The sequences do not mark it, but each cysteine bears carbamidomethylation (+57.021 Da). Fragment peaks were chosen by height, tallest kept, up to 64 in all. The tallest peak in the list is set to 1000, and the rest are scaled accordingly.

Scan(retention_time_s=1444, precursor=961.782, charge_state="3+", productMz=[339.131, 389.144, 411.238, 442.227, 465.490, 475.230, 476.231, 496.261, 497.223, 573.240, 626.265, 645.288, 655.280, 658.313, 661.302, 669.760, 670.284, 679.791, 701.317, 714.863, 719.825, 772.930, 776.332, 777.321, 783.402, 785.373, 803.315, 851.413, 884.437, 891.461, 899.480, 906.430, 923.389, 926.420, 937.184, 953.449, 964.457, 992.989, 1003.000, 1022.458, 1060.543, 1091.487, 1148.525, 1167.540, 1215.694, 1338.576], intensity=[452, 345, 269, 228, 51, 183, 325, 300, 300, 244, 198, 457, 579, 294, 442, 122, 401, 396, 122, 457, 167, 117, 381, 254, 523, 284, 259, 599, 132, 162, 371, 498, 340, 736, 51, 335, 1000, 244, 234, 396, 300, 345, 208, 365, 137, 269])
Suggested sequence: EGSTPTAGILM(ox)TTGIVGDGSVFDWGDQR (strong, 90%)
PTMs: oxidation on M11; Formula: C123H191N33O45S; Calculated mass: 2882.3393 Da; Share of listed intensity explained: 21%; Bond coverage: 8 of 27; Source protein: Vacuolar protein sorting/targeting protein VPS10 (PEP1, P32319); Location: 458-485; Precursor neutral mass: 2882.324 Da; Order not shown by the fragments: E1-T6, A7-G8, I9-V16, G17-S20, G25-R28
Marked peaks:
mz,ion
661.30,y5
1022.46,y8
776.33,y6
1091.49,y9-H2O
923.39,y7
1338.58,y12
573.24,b6
1148.53,y10-H2O
626.27,b7-H2O
475.23,y4
701.32,b8

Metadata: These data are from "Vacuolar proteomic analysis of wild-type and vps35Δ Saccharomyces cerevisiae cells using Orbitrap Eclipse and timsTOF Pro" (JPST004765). The sample analysed here came from Saccharomyces cerevisiae. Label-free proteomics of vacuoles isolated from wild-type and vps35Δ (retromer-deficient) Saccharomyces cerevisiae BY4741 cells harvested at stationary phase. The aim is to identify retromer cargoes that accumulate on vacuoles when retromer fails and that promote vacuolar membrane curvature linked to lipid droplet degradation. Conditions of this sample: strain: BY4741; material: isolated vacuoles; genotype: vps35 deletion; time: stationary phase. Proteins were digested with trypsin.